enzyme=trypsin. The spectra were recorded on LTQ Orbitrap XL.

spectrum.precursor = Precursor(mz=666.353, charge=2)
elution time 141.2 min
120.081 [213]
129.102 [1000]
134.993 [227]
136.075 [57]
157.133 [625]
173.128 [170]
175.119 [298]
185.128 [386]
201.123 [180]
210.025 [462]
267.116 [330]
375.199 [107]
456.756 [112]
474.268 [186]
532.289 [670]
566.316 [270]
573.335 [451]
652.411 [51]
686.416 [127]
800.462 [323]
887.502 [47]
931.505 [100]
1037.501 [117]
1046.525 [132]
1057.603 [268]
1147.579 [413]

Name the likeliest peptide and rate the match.
ALTDMNIVVAER
Est. probability: 99%

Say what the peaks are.
175.119 -> y1; 375.199 -> y3; 474.268 -> y4; 573.335 -> y5; 686.416 -> y6; 800.462 -> y7; 931.505 -> y8; 1046.525 -> y9; 1147.579 -> y10; 185.128 -> b2; 157.133 -> a2

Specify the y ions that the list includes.
y1, y3, y4, y5, y6, y7, y8, y9 and y10.